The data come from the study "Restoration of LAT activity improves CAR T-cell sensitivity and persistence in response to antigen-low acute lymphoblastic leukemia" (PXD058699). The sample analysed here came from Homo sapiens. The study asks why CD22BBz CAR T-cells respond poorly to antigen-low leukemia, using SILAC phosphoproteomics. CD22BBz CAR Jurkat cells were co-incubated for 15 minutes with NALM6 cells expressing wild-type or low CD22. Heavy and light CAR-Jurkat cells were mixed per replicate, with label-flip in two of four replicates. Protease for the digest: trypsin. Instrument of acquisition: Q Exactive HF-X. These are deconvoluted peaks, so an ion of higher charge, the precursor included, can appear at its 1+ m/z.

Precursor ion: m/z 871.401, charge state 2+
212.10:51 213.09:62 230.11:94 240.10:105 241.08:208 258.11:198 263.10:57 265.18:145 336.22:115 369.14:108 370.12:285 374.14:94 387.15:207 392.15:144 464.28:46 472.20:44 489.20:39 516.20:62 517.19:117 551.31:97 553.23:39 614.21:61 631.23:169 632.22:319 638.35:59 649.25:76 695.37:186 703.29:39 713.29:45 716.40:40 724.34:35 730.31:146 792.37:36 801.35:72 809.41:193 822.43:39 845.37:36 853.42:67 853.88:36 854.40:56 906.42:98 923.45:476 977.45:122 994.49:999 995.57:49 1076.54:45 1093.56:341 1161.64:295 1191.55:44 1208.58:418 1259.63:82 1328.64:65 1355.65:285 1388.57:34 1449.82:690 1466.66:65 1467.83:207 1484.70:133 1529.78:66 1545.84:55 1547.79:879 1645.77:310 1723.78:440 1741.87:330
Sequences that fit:
* QEEFDVANNGSSQANK(+4) (firm, 99%)
PTMs: a SILAC label on K16
Monoisotopic mass: 1740.7853 Da
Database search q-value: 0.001
Taxon: Homo sapiens
Residues the ladder does not order: Q1-E2, N15-K16
Marked peaks: {"265.18": "y2", "336.22": "y3", "464.28": "y4", "551.31": "y5", "638.35": "y6", "695.37": "y7", "809.41": "y8", "923.45": "y9", "994.49": "y10", "1093.56": "y11", "1208.58": "y12", "1355.65": "y13", "1484.70": "y14", "258.11": "b2", "387.15": "b3", "649.25": "b5", "792.37": "y8-NH3", "906.42": "y9-NH3", "1076.54": "y11-NH3", "1191.55": "y12-NH3", "240.10": "b2-H2O", "241.08": "b2-NH3", "369.14": "b3-H2O", "370.12": "b3-NH3", "517.19": "b4-NH3", "631.23": "b5-H2O", "632.22": "b5-NH3", "730.31": "b6-H2O", "801.35": "b7-H2O", "1388.57": "b13-H2O", "230.11": "a2", "263.10": "int. FD", "374.14": "int. EFD-H2O", "392.15": "int. EFD"}